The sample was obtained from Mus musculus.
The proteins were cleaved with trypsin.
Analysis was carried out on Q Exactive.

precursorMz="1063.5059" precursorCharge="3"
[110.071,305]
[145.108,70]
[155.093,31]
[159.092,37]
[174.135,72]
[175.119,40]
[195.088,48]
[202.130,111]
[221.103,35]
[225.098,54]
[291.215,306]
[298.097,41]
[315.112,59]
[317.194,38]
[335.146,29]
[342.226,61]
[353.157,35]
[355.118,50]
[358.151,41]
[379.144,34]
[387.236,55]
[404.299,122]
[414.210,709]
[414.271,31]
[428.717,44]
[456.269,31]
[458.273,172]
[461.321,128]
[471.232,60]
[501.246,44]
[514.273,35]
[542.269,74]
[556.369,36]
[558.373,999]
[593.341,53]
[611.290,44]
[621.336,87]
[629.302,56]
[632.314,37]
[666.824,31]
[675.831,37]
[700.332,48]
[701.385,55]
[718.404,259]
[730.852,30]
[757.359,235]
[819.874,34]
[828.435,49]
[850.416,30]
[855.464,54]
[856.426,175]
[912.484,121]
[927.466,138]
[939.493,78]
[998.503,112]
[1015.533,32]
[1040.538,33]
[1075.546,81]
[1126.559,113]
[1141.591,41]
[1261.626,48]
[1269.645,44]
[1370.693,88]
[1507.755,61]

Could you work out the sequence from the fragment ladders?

The precursor, m/z 1063.5059 with charge state 3+, has neutral mass 3187.496 Da.

y ladder, read from the C-terminal end, beginning with water plus a proton (19.018):
y1 291.215: +272.197 = K(+144.10)
y2 404.299: +113.084 = L/I
y3 461.321: +57.022 = G
y4 558.373: +97.052 = P
y5 718.404: +160.031 = C(+57.02)
y6 855.464: +137.060 = H
y7 912.484: +57.020 = G
y8 1075.546: +163.062 = Y
y9 1261.626: +186.080 = W
Remaining mass between the last y ion and MH+: 1926.88 = an unresolved gap

b ions: N-terminus first, starting mass one proton (1.007):
b1 202.130: +201.123 = G with the terminal +144.10
b3 414.210: +212.080 = a mass that would fit D + P
b4 471.232: +57.022 = G
b5 542.269: +71.037 = A
b6 629.302: +87.033 = S
b7 700.332: +71.030 = A
b8 757.359: +57.027 = G
b9 856.426: +99.067 = V
b10 927.466: +71.040 = A
b11 998.503: +71.037 = A
b12 1126.559: +128.056 = Q

Joining the ladders at b 1126.559 and y 1261.626: 801.33 = an unresolved gap

Reading, N- to C-terminus: (itraq4)-G<gap 212.080>GASAGVAAQ<gap 801.33>WYGHC(cam)PGLK(itraq4) (unresolved stretches are given as masses). Mass does not tell L from I, so L stands for either.

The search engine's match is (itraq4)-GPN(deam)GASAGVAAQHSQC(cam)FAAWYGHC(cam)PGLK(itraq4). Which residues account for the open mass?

PN(deam) weighs 212.080, for the gap of 212.080.
HSQC(cam)FAA weighs 801.323, for the gap of 801.33.
The whole peptide comes to 3187.496 Da, against 3187.496 measured.

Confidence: 0.98
Peaks accounted for:
m/z 110.071: immonium H
m/z 145.108: cleaved tag
m/z 159.092: immonium W
m/z 174.135: a1
m/z 195.088: int(GH)
m/z 202.130: b1
m/z 225.098: int(HS)
m/z 291.215: y1
m/z 298.097: int(HC(cam))
m/z 315.112: int(C(cam)PG)
m/z 335.146: int(QHS-H2O)
m/z 353.157: int(QHS)
m/z 355.118: int(GHC(cam))
m/z 358.151: int(YGH)
m/z 379.144: int(C(cam)FA)
m/z 404.299: y2
m/z 414.210: b3
m/z 461.321: y3
m/z 471.232: b4
m/z 514.273: a5
m/z 542.269: b5
m/z 558.373: y4
m/z 611.290: b6-H2O
m/z 629.302: b6
m/z 632.314: b13(2+)
m/z 675.831: b14(2+)
m/z 700.332: b7
m/z 718.404: y5
m/z 730.852: b15-H2O(2+)
m/z 757.359: b8
m/z 819.874: b16(2+)
m/z 828.435: a9
m/z 855.464: y6
m/z 856.426: b9
m/z 912.484: y7
m/z 927.466: b10
m/z 998.503: b11
m/z 1075.546: y8
m/z 1126.559: b12
m/z 1261.626: y9